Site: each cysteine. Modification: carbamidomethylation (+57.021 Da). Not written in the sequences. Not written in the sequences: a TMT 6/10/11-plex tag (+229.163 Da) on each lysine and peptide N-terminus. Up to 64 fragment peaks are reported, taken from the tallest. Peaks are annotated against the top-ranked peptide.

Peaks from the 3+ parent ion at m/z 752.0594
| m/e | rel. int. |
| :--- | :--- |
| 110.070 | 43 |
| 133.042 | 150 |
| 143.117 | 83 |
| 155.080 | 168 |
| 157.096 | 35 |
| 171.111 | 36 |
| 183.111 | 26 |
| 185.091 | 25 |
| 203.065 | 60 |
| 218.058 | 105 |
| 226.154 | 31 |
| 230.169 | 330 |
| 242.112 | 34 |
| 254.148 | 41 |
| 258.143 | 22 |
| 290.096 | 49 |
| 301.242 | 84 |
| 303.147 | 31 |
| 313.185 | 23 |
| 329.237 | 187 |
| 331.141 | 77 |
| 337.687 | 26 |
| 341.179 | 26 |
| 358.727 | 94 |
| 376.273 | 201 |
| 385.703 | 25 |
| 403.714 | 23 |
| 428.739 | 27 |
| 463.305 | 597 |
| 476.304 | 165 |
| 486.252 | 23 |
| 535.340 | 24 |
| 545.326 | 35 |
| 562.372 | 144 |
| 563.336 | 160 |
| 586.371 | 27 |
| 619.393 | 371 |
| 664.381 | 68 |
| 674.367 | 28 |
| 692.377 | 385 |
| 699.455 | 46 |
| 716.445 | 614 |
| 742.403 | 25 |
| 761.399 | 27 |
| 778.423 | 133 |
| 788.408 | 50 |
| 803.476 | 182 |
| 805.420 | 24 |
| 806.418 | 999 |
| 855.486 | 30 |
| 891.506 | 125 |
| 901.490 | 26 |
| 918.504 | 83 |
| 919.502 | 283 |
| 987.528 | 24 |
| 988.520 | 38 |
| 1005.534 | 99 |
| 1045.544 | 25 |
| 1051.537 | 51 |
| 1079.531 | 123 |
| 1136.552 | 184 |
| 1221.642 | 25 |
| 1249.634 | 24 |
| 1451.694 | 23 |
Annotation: y1 = 376.273, y2 = 463.305, y3 = 562.372, y4 = 619.393, y5 = 716.445, y5(2+) = 358.727, y6 = 803.476, y7 = 918.504, y8 = 1005.534, b1 = 329.237, b2 = 476.304, b3 = 563.336, b4 = 692.377, b5 = 806.418, b6 = 919.502, b7 = 1079.531, b8 = 1136.552, b9 = 1249.634, b11 = 1451.694, y8-18 = 987.528, b3-18 = 545.326, b4-18 = 674.367, b5-18 = 788.408, b6-18 = 901.490, a1 = 301.242, a3 = 535.340, a4 = 664.381, a5 = 778.423, a6 = 891.506, a7 = 1051.537, a9 = 1221.642, int(GL-28) = 143.117, int(PG) = 155.080, int(GV) = 157.096, int(GL) = 171.111, int(SP) = 185.091, int(SD) = 203.065, int(CG) = 218.058, int(SPG) = 242.112, int(PGV) = 254.148, int(GLS) = 258.143, int(SDS) = 290.096, int(ICG) = 331.141, int(SPGV) = 341.179, imm. C(cam) = 133.042, cleaved tag = 230.169
Putative peptide: VFSENICGLSDSPGVSK
Probability correct: 0.99
PTMs: only the fixed ones | Formula: C92[13C]8H162N22[15N]2O32S | Mass error: -6.8 ppm | Cleavages seen: 16 of 16 | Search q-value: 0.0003 | Precursor neutral mass: 2253.156 Da | Order not shown by the fragments: none

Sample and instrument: The enzyme used for digestion was trypsin. Acquired with HCD fragmentation.